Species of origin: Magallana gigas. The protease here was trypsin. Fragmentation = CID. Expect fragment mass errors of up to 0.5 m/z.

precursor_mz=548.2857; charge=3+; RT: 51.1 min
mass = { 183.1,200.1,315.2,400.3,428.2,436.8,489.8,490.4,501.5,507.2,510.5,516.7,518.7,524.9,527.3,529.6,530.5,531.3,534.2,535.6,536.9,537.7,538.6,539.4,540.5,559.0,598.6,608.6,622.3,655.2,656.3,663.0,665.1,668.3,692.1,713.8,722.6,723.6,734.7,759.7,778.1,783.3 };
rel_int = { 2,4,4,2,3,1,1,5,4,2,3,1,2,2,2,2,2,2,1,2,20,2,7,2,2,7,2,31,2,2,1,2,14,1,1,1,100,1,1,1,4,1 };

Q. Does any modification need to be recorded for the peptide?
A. Modifications to report: none.

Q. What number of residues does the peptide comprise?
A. 15 amino acid residues.

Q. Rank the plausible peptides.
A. AQDIVDEIQAAKEGR
Confidence: almost certain

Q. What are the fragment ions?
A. 501.5 y9++; 559.0 y10++; 608.6 y11++; 665.1 y12++; 722.6 y13++; 524.9 y14+++; 200.1 b2; 315.2 b3; 428.2 b4; 183.1 b2-NH3

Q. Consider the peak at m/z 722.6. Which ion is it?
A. Ion: y13++. m/z: 722.6. Corresponds to the last 13 residues (DIVDEIQAAKEGR), charge 2+.

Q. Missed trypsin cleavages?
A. 1 left uncut: after K12.